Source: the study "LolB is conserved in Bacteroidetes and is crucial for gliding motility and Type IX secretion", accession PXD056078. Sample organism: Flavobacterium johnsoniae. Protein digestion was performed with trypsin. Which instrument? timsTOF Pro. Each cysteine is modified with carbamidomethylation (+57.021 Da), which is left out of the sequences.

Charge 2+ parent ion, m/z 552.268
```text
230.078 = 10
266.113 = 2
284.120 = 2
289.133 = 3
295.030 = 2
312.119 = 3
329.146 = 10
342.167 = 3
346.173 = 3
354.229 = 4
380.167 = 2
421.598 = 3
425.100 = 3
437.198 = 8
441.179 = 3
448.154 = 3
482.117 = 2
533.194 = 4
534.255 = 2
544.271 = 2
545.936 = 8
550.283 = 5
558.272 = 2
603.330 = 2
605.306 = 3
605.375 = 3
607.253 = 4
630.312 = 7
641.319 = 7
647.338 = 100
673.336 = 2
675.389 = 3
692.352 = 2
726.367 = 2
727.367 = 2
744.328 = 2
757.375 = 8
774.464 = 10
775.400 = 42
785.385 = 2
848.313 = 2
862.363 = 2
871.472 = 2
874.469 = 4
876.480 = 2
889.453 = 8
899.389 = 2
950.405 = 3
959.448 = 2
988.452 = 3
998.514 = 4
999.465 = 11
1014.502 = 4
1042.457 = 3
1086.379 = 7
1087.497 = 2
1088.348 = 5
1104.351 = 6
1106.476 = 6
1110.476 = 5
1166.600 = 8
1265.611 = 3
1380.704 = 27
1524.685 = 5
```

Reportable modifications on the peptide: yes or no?
None.

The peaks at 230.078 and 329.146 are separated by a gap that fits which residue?
Taking the difference yields 99.068, in agreement with valine (V), residue mass 99.068.

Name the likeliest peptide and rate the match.
DNVQPLMMR
Assignment confidence: 0.99

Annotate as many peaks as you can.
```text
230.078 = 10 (b2)
266.113 = 2 (?)
284.120 = 2 (?)
289.133 = 3 (y2-NH3)
295.030 = 2 (?)
312.119 = 3 (b3-NH3)
329.146 = 10 (b3)
342.167 = 3 (?)
346.173 = 3 (?)
354.229 = 4 (?)
380.167 = 2 (?)
421.598 = 3 (?)
425.100 = 3 (?)
437.198 = 8 (y3)
441.179 = 3 (?)
448.154 = 3 (?)
482.117 = 2 (?)
533.194 = 4 (?)
534.255 = 2 (?)
544.271 = 2 (?)
545.936 = 8 (?)
550.283 = 5 (y4)
558.272 = 2 (?)
603.330 = 2 (?)
605.306 = 3 (?)
605.375 = 3 (?)
607.253 = 4 (?)
630.312 = 7 (y5-NH3)
641.319 = 7 (?)
647.338 = 100 (y5)
673.336 = 2 (?)
675.389 = 3 (?)
692.352 = 2 (?)
726.367 = 2 (?)
727.367 = 2 (?)
744.328 = 2 (?)
757.375 = 8 (?)
774.464 = 10 (?)
775.400 = 42 (y6)
785.385 = 2 (?)
848.313 = 2 (?)
862.363 = 2 (?)
871.472 = 2 (?)
874.469 = 4 (y7)
876.480 = 2 (?)
889.453 = 8 (?)
899.389 = 2 (?)
950.405 = 3 (?)
959.448 = 2 (?)
988.452 = 3 (?)
998.514 = 4 (?)
999.465 = 11 (?)
1014.502 = 4 (?)
1042.457 = 3 (?)
1086.379 = 7 (?)
1087.497 = 2 (?)
1088.348 = 5 (?)
1104.351 = 6 (?)
1106.476 = 6 (?)
1110.476 = 5 (?)
1166.600 = 8 (?)
1265.611 = 3 (?)
1380.704 = 27 (?)
1524.685 = 5 (?)
```

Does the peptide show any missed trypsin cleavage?
The peptide contains none.